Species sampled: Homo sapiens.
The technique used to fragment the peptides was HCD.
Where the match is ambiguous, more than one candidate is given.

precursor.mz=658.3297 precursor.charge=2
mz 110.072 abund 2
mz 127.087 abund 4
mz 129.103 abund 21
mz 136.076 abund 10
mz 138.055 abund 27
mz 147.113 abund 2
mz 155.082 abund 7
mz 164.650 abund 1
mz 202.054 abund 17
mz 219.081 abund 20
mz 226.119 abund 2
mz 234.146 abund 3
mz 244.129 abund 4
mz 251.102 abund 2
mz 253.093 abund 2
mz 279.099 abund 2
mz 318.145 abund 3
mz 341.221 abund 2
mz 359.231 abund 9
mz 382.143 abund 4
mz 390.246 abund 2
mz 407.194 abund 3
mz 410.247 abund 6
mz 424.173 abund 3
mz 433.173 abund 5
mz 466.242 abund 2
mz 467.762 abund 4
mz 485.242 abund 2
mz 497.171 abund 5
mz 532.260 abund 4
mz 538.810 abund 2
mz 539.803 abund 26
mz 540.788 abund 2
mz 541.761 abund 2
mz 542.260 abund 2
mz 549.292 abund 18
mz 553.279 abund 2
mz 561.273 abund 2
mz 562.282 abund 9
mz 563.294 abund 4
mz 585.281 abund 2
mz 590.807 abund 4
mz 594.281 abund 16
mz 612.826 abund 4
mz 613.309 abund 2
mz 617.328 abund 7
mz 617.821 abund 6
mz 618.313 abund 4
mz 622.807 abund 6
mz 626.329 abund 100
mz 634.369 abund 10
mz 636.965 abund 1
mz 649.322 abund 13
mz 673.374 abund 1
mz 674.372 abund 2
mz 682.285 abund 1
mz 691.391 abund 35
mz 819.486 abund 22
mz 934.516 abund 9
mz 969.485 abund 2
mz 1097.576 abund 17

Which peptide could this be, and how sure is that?
#1 AM(ox)YDKGPFRSK | 99%

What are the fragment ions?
{"y1-H2O": 129.103, "imm(Y)": 136.076, "y1": 147.113, "b2-CH4SO": 155.082, "b2": 219.081, "y2": 234.146, "b3-CH4SO": 318.145, "b3": 382.143, "y3": 390.246, "internal-YDK": 407.194, "y7^2+": 410.247, "b4-CH4SO": 433.173, "y8^2+": 467.762, "b4": 497.171, "b9^2+": 541.761, "b9^2+ M+1": 542.260, "y9^2+": 549.292, "b10^2+": 585.281, "y10-CH4SO^2+": 590.807, "y10^2+": 622.807, "precursor-CH4SO^2+": 626.329, "y5": 634.369, "precursor-H2O^2+": 649.322, "y6-H2O": 673.374, "b6": 682.285, "y6": 691.391, "y7": 819.486, "y8": 934.516, "y9": 1097.576}